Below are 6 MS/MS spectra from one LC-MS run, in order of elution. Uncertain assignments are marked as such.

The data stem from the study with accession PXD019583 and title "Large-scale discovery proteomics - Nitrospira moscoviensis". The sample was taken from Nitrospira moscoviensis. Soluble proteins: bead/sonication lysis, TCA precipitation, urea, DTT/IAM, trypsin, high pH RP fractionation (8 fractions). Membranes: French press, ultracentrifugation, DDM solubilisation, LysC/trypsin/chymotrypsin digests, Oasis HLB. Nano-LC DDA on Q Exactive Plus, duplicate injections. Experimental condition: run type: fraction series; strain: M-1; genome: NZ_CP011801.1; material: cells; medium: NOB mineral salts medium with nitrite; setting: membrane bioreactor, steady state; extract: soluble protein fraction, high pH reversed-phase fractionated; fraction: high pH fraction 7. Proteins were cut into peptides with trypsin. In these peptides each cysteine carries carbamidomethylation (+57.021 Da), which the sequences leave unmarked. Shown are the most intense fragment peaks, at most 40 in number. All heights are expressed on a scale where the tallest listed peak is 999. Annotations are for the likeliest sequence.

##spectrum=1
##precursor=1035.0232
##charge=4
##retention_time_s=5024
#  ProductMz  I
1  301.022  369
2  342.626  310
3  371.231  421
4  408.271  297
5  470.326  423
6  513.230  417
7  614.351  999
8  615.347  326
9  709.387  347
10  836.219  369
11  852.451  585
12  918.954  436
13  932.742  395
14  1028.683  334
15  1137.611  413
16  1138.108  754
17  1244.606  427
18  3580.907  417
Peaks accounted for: y(6)+ (614.351); y(8)+ +HT (852.451); y(23)++ (1137.611); b(3)+ +LKE (371.231); y(14)-NH3++ (709.387); y(23)++ iso1 (1138.108)
Rank 1: LKEQGYALTAFYDSHHPAALSLASELQAQAAHTPAEVAK with an M+2 precursor [weak, 55%]

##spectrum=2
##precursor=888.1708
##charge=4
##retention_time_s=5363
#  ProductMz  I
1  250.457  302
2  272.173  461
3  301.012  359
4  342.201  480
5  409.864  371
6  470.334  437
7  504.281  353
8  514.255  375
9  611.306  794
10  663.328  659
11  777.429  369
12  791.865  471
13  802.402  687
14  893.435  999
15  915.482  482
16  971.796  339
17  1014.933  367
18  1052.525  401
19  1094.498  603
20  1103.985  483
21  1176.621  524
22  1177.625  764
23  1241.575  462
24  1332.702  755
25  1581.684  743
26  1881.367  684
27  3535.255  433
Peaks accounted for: y(4)+ (514.255); y(5)+ +P (611.306); y(8)+ +PAN (893.435); y(10)+ +SN (1094.498); y(11)+ +F (1241.575); y(19)++ (1103.985); b(8)+ (802.402); b(9)+ +I (915.482)
Rank 1: GSIKEAESILAQNPSYFMPDQFSNPANPAMHR with an M+2 precursor [strong, 85%]
Modifications: none; Formula: C155H235N43O49S2; Calculated monoisotopic mass: 3546.6660 Da; Residues whose order the peaks leave open: G1-S8, L10-N13, P14-Q21, S23-N24, P25-N27, A29-R32

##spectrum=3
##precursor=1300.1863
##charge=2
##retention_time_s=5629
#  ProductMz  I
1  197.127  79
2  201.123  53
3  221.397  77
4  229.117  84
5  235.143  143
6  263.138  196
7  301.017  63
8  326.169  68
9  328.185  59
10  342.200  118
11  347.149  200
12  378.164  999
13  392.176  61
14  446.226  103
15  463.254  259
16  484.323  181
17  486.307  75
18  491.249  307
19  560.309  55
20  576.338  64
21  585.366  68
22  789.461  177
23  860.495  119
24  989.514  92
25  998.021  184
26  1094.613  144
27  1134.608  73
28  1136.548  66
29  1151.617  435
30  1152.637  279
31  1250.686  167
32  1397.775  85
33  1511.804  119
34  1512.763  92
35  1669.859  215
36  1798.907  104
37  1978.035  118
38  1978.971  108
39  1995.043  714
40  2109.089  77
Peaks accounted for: y(4)+ (484.323); y(5)+ +T (585.366); y(7)+ +GF (789.461); y(8)+ +A (860.495); y(10)+ +PH (1094.613); y(11)+ +G (1151.617); y(12)+ +V (1250.686); y(13)+ +F (1397.775); y(14)+ +N (1511.804); y(16)+ +GT (1669.859); y(17)+ +E (1798.907); y(19)+ +PV (1995.043); y(19)++ (998.021); b(2)+ +YV (263.138); b(3)+ +D (378.164); b(4)+ +L (491.249); y(11)-NH3+ (1134.608); y(19)-NH3+ (1978.035); y(19)-NH3++ (989.514); a(2)+ (235.143); a(4)+ (463.254); internal PV (197.127); internal DL-CO (201.123); internal DL (229.117); internal PVE (326.169); internal VDL (328.185); internal DLL (342.200)
Rank 1: YVDLLPVEGTNFVGPHAGFTPLVR with an M+1 precursor [very strong, 99%]
Modifications: none; Formula: C122H184N30O33; Calculated monoisotopic mass: 2597.3642 Da; Residues whose order the peaks leave open: Y1-V2, P6-V7, G9-T10, P15-H16, G18-F19, P21-R24

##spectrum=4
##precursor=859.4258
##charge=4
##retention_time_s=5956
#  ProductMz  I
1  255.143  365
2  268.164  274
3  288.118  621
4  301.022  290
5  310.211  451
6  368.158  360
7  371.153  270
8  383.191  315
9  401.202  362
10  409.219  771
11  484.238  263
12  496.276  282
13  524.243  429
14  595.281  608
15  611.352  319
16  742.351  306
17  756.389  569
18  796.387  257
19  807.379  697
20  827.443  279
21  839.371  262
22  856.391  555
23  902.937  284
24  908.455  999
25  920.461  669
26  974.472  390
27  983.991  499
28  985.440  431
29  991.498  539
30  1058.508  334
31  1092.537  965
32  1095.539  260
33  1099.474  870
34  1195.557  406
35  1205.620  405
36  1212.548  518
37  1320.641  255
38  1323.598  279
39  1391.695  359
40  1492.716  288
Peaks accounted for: y(3)+ +AYR (409.219); y(4)+ +D (524.243); y(5)+ +A (595.281); y(6)+ +F (742.351); y(7)+ +N (856.391); y(8)+ +E (985.440); y(9)+ +N (1099.474); y(10)+ +L (1212.548); b(4)+ (401.202); y(7)-NH3+ (839.371); y(11)-NH3+ (1323.598); y(13)-H2O+ (1492.716); b(4)-H2O+ (383.191); b(5)-H2O+ (484.238); b(17)-NH3++ (796.387); internal ASE (288.118)
Rank 1: IASETGGSAGLQQAVTHLTTAVQLNENFADAYR with an M+1 precursor [strong, 85%]
Modifications: none; Formula: C147H233N43O52; Calculated monoisotopic mass: 3432.6910 Da; Residues whose order the peaks leave open: I1-E4, T5-Q23, A31-R33

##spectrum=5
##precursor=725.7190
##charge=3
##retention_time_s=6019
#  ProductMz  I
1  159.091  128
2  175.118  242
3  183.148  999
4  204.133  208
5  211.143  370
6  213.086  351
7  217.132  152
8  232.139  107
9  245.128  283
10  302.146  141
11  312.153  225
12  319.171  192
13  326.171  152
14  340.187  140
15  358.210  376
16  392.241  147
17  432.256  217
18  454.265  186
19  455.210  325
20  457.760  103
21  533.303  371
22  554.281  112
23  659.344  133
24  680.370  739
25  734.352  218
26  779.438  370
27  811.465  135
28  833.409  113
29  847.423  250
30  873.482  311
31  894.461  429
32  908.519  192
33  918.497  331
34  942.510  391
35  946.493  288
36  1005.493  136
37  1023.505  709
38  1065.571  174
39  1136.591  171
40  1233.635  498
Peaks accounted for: y(1)+ +R (175.118); y(2)+ +G (232.139); y(3)+ +S (319.171); y(4)+ +I (432.256); y(5)+ +T (533.303); y(6)+ +F (680.370); y(7)+ +V (779.438); y(8)+ +D (894.461); y(9)+ +E (1023.505); y(10)+ +I (1136.591); y(11)+ +P (1233.635); b(2)+ +PI (211.143); b(3)+ +D (326.171); b(4)+ +K (454.265); b(7)+ +PFL (811.465); b(8)+ +M (942.510); y(3)-NH3+ (302.146); y(9)-H2O+ (1005.493); a(2)+ (183.148); internal PF-CO (217.132); internal PF (245.128); internal PIE (340.187); internal PFL (358.210); internal PIED (455.210); internal PIEDV (554.281)
Rank 1: PIDKPFLMPIEDVFTISGR [very strong, 99%]
Modifications: none; Formula: C101H159N23O28S; Calculated monoisotopic mass: 2174.1446 Da; Residues whose order the peaks leave open: P1-I2, P5-L7

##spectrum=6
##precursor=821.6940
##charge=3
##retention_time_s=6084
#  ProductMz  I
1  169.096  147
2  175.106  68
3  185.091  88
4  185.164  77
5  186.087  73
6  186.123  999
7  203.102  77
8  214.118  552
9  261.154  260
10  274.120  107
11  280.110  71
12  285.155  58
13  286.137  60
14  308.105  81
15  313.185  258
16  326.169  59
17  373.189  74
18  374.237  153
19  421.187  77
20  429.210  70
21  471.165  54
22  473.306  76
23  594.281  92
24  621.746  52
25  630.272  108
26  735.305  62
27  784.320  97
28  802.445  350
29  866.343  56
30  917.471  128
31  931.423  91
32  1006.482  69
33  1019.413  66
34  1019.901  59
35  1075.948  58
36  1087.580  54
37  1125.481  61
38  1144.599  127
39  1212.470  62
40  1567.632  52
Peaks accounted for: y(2)+ +NK (261.154); y(6)+ (735.305); y(8)+ +PV (931.423); y(13)+ (1567.632); y(13)++ (784.320); y(16)++ +CFY (1019.413); y(17)++ +L (1075.948); y(18)++ +V (1125.481); b(2)+ +NV (214.118); b(3)+ +V (313.185); y(4)-H2O+ (429.210); a(2)+ (186.123); internal SP (185.091); internal QG (186.087); internal LC (274.120); internal CF-CO (280.110); internal CF (308.105); internal VLC (373.189); internal LCF (421.187); internal CFY (471.165)
Rank 1: NVVLCFYPLDWSPVCQGENK with a calcium ion in place of two protons (+37.947 Da); the site is not settled [weak, 40%]